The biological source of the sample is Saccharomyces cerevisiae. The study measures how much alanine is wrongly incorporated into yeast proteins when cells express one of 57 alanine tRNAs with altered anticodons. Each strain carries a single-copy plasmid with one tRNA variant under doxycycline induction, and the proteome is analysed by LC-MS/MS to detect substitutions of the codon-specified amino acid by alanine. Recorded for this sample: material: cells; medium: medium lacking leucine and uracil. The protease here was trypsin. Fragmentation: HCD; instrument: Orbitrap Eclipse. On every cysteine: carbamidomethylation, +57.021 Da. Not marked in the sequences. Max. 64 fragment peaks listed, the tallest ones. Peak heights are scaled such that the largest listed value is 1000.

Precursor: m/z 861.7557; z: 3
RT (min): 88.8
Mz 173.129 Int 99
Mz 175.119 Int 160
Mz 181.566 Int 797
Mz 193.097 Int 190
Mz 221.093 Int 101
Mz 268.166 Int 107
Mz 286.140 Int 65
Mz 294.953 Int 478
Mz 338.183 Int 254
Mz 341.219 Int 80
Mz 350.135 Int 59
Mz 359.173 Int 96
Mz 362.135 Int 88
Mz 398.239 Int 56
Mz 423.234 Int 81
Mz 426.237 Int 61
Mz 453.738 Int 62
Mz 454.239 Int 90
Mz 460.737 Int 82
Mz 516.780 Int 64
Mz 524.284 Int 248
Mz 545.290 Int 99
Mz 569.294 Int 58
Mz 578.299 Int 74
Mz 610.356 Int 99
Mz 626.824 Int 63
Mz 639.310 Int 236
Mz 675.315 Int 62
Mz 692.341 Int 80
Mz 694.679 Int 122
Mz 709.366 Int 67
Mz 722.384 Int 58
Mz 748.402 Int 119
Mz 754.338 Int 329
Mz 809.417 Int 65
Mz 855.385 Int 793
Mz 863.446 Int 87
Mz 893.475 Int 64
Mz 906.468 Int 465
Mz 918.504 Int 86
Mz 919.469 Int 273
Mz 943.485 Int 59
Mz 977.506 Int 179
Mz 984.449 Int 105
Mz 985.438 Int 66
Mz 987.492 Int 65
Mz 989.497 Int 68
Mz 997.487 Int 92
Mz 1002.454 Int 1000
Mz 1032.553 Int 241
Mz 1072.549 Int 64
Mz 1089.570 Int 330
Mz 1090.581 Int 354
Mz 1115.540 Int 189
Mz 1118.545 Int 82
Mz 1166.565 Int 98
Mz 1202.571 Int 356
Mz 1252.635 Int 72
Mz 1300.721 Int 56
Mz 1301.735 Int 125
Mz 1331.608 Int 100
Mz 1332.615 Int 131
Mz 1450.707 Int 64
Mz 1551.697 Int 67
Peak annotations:
y1: 175.119
y3: 423.234
y4: 524.284
y5: 639.310
y6: 754.338
y7: 855.385
y8: 1002.454
y9: 1115.540
y10: 1202.571
y11: 1331.608
y13: 1551.697
b3: 359.173
b5: 692.341
b7: 919.469
b8: 1032.553
b8++: 516.780
b9: 1089.570
b9++: 545.290
b10: 1252.635
b10++: 626.824
y8-H2O: 984.449
b5-NH3: 675.315
b9-NH3: 1072.549
b12-H2O: 1450.707
internal GY-CO: 193.097
internal GY: 221.093
internal K[+42.0106]K[+42.0106]: 341.219
internal GYE: 350.135
internal K[+42.0106]K[+42.0106]G: 398.239
internal PFYK[+42.0106]: 578.299
internal PFYK[+42.0106]K[+42.0106]: 748.402
b9 M+1: 1090.581
y11 M+1: 1332.615
Best candidate: NPFYK[+42.0106]K[+42.0106]GLGYESLFTDDTTFR
Estimated confidence: 0.80
Observed mass: 2582.245 Da